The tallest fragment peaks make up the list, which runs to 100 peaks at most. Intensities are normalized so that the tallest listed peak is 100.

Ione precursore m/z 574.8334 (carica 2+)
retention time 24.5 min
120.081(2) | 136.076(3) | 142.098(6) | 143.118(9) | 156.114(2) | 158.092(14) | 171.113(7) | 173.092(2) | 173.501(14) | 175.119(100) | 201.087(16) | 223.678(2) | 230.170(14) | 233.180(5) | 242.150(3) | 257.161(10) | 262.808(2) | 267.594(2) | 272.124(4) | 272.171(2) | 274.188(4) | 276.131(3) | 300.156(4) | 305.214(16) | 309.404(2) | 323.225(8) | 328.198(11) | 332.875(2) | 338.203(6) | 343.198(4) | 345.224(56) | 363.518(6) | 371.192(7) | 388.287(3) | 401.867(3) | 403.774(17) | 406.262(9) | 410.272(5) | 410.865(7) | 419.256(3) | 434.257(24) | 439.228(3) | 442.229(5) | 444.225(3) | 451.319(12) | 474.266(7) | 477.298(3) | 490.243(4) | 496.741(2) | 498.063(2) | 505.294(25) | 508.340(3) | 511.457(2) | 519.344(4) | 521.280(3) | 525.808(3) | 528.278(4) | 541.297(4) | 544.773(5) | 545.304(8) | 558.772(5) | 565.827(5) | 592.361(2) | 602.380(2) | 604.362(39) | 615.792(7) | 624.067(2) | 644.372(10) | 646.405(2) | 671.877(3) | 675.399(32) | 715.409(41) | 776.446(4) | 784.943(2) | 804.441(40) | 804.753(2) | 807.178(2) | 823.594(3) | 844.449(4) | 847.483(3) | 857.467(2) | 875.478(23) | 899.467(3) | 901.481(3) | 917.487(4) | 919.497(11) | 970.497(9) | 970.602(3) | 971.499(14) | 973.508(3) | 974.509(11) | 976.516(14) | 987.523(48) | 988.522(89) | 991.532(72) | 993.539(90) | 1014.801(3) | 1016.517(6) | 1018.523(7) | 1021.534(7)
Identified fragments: 175.119 = y1 +R, 274.188 = y2 +V, 345.224 = y3 +A, 474.266 = y4 +E, 545.304 = y5 +A, 644.372 = y6 +V, 715.409 = y7 +A, 434.257 = b1 +[TMTpro]-E, 505.294 = b2 +A, 604.362 = b3 +V, 675.399 = b4 +A, 804.441 = b5 +E, 875.478 = b6 +A, 158.092 = y1-17, 257.161 = y2-17, 328.198 = y3-17, 528.278 = y5-17, 857.467 = b6-18, 406.262 = a1, 477.298 = a2, 776.446 = a5, 847.483 = a6, 565.827 = prec-18^2, 143.118 = internal AV-28, 171.113 = internal AV, 173.092 = internal AE-28, 201.087 = internal AE, 242.150 = internal AVA, 272.124 = internal AEA, 300.156 = internal VAE, 371.192 = internal AVAE, 305.214 = whole tag
Interpretation: [TMTpro]-EAVAEAVR - almost certain, 99%
Intensity explained: 47%
Bond coverage: 7 of 7
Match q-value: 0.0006
Taxon: Rattus norvegicus
Precursor neutral mass: 1147.652 Da

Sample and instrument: In terms of species, the sample is from Rattus norvegicus. Experimental condition: material: whole brain. The proteins had been digested by trypsin. Run on Orbitrap Fusion, fragmented with HCD.